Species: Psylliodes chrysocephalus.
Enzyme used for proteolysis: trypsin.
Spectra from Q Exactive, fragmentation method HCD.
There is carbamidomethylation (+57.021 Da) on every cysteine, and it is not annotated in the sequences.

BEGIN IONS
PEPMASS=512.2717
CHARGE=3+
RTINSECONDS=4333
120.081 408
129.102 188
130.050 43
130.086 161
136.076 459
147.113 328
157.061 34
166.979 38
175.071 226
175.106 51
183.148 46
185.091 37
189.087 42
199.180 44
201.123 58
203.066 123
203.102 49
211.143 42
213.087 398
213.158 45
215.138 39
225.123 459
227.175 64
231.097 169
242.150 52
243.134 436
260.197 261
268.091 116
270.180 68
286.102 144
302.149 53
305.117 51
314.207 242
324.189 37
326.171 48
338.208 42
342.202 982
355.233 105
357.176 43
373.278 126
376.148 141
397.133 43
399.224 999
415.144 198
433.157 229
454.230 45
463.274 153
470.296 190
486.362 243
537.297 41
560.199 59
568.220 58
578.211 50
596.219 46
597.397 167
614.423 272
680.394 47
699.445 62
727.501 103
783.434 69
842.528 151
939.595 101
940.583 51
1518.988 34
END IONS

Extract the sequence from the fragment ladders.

From precursor m/z 512.2717 and charge 3+, the neutral mass comes to 1533.793 Da.

With water plus a proton (19.018) as the starting point, the y ladder from the C-terminus reads:
y1 147.113: +128.095 = K
y2 260.197: +113.084 = L/I
y3 373.278: +113.081 = L/I
y4 486.362: +113.084 = L/I
y5 614.423: +128.061 = Q
y6 727.501: +113.078 = L/I
y7 842.528: +115.027 = D
y8 939.595: +97.067 = P
Final y -> MH+: 595.21 = an open gap

b series, read from the N-terminus, beginning at a proton (1.007):
b2 203.066: +202.059 = a gap (could be A + M, or D + S, in either order)
b4 433.157: +230.091 = a gap (could be E + T, or M + V, in either order)
b5 596.219: +163.062 = Y

Putting the steps together: [202.059 Da][230.091 Da]YPDLQLLLK. This is not a full sequence. Each L may be isoleucine.

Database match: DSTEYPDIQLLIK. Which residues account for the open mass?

202.059 Da is DS, whose residues add up to 202.059.
230.091 Da is TE, whose residues add up to 230.090.
Calculated mass 1533.793 Da; observed 1533.793 Da.

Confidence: very high
Peak labels: 147.113 is y1, 260.197 is y2, 373.278 is y3, 486.362 is y4, 614.423 is y5, 727.501 is y6, 842.528 is y7, 939.595 is y8, 470.296 is y8²⁺, 203.066 is b2, 433.157 is b4, 596.219 is b5, 129.102 is y1-H2O, 130.086 is y1-NH3, 597.397 is y5-NH3, 286.102 is b3-H2O, 415.144 is b4-H2O, 578.211 is b5-H2O, 175.071 is a2, 568.220 is a5, 326.171 is int PDI, 355.233 is int IQL, 357.176 is int DIQ, 376.148 is int YPD, 454.230 is int PDIQ, 680.394 is int PDIQLL, 136.076 is Y immonium